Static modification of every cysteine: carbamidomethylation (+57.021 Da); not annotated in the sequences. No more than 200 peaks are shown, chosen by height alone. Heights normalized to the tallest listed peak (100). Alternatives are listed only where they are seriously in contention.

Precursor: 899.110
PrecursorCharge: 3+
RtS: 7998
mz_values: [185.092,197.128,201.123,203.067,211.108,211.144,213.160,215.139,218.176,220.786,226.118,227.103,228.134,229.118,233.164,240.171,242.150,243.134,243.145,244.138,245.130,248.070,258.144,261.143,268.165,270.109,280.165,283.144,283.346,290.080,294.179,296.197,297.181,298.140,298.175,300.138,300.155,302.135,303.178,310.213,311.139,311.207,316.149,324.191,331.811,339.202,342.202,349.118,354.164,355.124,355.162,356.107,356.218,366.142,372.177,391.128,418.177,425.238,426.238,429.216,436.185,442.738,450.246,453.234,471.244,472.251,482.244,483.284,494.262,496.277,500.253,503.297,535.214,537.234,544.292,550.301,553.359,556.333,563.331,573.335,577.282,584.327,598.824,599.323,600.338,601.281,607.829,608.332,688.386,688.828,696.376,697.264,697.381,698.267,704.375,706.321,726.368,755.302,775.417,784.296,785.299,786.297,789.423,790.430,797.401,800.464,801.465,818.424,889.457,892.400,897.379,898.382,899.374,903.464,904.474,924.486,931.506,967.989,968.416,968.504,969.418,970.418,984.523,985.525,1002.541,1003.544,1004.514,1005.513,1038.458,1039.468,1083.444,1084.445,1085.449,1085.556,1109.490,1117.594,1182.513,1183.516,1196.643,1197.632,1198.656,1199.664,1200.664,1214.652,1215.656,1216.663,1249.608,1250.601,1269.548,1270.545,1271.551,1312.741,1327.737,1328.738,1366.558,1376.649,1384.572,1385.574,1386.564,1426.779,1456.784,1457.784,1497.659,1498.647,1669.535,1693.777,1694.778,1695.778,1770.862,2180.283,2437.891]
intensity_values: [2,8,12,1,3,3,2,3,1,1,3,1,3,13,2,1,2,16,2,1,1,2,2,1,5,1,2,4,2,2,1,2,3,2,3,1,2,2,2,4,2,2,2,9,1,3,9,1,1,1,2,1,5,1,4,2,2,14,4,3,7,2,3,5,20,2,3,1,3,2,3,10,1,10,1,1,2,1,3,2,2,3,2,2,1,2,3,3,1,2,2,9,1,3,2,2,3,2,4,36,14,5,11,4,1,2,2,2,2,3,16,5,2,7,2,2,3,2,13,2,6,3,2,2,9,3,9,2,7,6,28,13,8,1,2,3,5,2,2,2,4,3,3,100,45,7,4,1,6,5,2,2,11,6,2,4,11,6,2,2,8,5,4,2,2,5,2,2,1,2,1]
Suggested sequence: INKFPSIMAPVLDSVDAISCTCEK
Conf.: 99%
Mods: only the fixed ones; Share of listed intensity explained: 40%; Observed mass: 2694.308 Da
Explained peaks:
* 211.11 = b2-NH3
* 228.13 = b2
* 243.15 = b4-H2O 2+
* 258.14 = y2-H2O
* 268.17 = int APV
* 280.17 = int PSI-H2O
* 298.14 = int LDS-H2O
* 298.18 = int PSI
* 300.14 = int MAP
* 300.16 = int DAI
* 302.14 = int DSV
* 310.21 = int PVL
* 316.15 = int LDS
* 339.20 = b3-NH3
* 349.12 = int SCT
* 391.13 = int TCE
* 418.18 = y3-H2O
* 425.24 = int PVLD
* 426.24 = int PVLD isotope
* 429.22 = int PSIM
* 436.19 = y3
* 500.25 = int PSIMA
* 503.30 = b4
* 537.23 = y4
* 550.30 = b10 2+
* 697.26 = y5
* 698.27 = y5 isotope
* 784.30 = y6
* 785.30 = y6 isotope
* 786.30 = y6 2nd isotope
* 800.46 = b7
* 801.47 = b7 isotope
* 897.38 = y7
* 898.38 = y7 isotope
* 931.51 = b8
* 968.42 = y8
* 969.42 = y8 isotope
* 970.42 = y8 2nd isotope
* 984.52 = b9-H2O
* 985.53 = b9-NH3
* 1002.54 = b9
* 1003.54 = b9 isotope
* 1083.44 = y9
* 1084.45 = y9 isotope
* 1085.45 = y9 2nd isotope
* 1182.51 = y10
* 1183.52 = y10 isotope
* 1198.66 = b11
* 1199.66 = b11 isotope
* 1200.66 = b11 2nd isotope
* 1269.55 = y11
* 1270.55 = y11 isotope
* 1271.55 = y11 2nd isotope
* 1366.56 = y12-H2O
* 1384.57 = y12
* 1385.57 = y12 isotope
* 1426.78 = b13
* 1497.66 = y13
* 1693.78 = y15
* 1694.78 = y15 isotope
* 1695.78 = y15 2nd isotope
Looks chimeric with: EVIELPLTNPELFQR [z=2] - b2 229.12, y2 303.18, b3 342.20, y3 450.25, b4 471.24, y4 563.33, b5 584.33, y6 789.42, y7 903.46, y8 1004.51, y9 1117.59, y10 1214.65, y11 1327.74, y12 1456.78

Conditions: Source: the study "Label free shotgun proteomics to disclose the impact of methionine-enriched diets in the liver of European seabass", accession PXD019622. Species of origin: Dicentrarchus labrax. Sample conditions: material: liver; time: 85 days of feeding. Enzyme: trypsin. Mass spectrometer used: Q Exactive.